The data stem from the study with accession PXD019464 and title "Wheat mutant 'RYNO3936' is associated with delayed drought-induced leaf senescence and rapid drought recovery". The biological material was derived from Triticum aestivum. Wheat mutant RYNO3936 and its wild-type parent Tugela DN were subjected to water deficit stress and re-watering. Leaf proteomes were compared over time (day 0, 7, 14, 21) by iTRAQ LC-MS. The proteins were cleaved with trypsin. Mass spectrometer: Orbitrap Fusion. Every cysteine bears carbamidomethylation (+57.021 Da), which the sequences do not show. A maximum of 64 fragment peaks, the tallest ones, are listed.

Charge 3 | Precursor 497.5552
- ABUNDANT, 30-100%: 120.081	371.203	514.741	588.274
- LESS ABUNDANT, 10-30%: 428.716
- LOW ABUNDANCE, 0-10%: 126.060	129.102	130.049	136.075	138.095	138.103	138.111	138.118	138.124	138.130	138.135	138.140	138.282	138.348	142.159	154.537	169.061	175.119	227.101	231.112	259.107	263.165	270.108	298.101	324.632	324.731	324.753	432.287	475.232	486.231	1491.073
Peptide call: EGEFGDDSERPPR [99%]
Modifications: none; Monoisotopic mass: 1489.6433 Da; Mass error: +0.3 ppm; Matched intensity: 65%; Bonds covered: 7 of 12; Neutral mass: 1489.644 Da
Peak assignments:
120.081: F immonium
169.061: b2-H2O
175.119: y1
263.165: y4²⁺
298.101: b3-H2O
371.203: y6²⁺
428.716: y7²⁺
486.231: y8²⁺
514.741: y9²⁺
588.274: y10²⁺